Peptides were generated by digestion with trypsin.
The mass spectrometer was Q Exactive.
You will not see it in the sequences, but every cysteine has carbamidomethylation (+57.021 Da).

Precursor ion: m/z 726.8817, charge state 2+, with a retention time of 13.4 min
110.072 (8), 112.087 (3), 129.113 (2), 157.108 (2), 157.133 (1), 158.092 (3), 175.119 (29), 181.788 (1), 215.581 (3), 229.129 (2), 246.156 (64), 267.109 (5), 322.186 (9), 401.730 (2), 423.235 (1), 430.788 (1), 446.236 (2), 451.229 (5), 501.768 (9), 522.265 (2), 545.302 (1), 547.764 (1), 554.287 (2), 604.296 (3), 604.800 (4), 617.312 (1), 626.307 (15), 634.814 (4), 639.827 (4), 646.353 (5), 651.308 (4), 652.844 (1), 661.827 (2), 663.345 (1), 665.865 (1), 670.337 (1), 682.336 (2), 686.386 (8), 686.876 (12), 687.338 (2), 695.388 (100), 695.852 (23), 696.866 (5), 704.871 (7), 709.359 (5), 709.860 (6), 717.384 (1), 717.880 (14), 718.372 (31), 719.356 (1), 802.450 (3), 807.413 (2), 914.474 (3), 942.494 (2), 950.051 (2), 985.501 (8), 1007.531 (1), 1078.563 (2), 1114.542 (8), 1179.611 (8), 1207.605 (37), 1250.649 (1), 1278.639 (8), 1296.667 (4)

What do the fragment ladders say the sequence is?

Precursor m/z 726.8817, charge 2+, neutral mass 1451.749 Da.

We read the y series from the C-terminus, starting from water plus a proton (19.018):
y1 175.119: +156.101 = R
y2 246.156: +71.037 = A
y4 446.236: +200.080 = possibly A + E
y5 545.302: +99.066 = V
y6 646.353: +101.051 = T
y7 802.450: +156.097 = R
Delta mass, final y ion to intact peptide (MH+): 650.31 = unidentified residues

b ladder, starting at 1.007 for a proton, read from the N-terminus:
b 322.186: +321.179 = unidentified residues
b 451.229: +129.043 = E
b 522.265: +71.036 = A
b 651.308: +129.043 = E
b 807.413: +156.105 = R
b 1007.531: +200.118 = possibly L/I + S, or T + V
b 1078.563: +71.032 = A
b 1207.605: +129.042 = E
b 1278.639: +71.034 = A
Taking water and the last b ion from MH+ leaves 156.11 = R

Together the steps give (321.179 Da)EAERTVAEAR, with each open stretch written as its mass.

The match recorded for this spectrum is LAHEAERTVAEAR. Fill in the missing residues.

321.179: LAH, 321.180 by calculation
Whole peptide: calculated 1451.748 Da, measured 1451.749.

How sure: very strong
Explained peaks: 246.16 [y2+], 1207.61 [b11+], 718.37 [parent-NH3++], 175.12 [y1+], 626.31 [y11-NH3++], 717.88 [parent-H2O++], 501.77 [y9++], 322.19 [b3+], 110.07 [imm H], 1278.64 [b12+], 985.50 [y9-NH3+], 1179.61 [a11+], 1114.54 [y10-NH3+], 451.23 [b4+], 646.35 [y6+], 267.11 [int(HE)], 639.83 [b12++], 634.81 [y11++], 651.31 [b6+], 112.09 [imm R-NH3], 802.45 [y7+], 914.47 [y8-NH3+], 158.09 [y1-NH3+], 1078.56 [b10+], 807.41 [b7+], 522.27 [b5+], 446.24 [y4+], 157.11 [y1-H2O+], 229.13 [y2-NH3+], 661.83 [y12-NH3++], 401.73 [y7++], 129.11 [imm R], 670.34 [y12++], 1250.65 [a12+], 423.24 [a4+], 1007.53 [b9+], 157.13 [a2+], 545.30 [y5+]